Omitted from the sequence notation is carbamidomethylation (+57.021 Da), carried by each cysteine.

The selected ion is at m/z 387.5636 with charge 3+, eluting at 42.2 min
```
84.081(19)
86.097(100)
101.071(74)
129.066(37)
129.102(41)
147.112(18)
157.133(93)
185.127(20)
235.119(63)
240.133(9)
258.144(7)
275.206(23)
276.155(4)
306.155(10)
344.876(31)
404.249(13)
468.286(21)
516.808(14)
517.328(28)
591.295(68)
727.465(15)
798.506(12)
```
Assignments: 84.081 = Imm-K-NH3, 86.097 = Imm-L/I, 101.071 = a2, 129.066 = b2, 129.102 = y1-H2O, 147.112 = y1, 235.119 = internal-PH, 240.133 = internal-EK-H2O, 258.144 = internal-EK, 275.206 = y2, 306.155 = internal-APH, 344.876 = y9^3, 404.249 = y3, 468.286 = y8^2, 516.808 = y9^2, 517.328 = y4, 727.465 = y6, 798.506 = y7
Top candidate: GAPHAPLIEKK, probability 0.50; GAPHAPLLEKK, probability 0.50
Mass alone cannot separate the I and L versions.

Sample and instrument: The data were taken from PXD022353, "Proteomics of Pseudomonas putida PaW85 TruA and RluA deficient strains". Biological source: Pseudomonas putida KT2440. Sample details: strain: PaW85 (KT2440 isogenic); material: whole cells; genotype: wild type; medium: M9 glucose + casamino acids; time: mid-log phase. For digestion, trypsin was used. The data come from LTQ Orbitrap XL.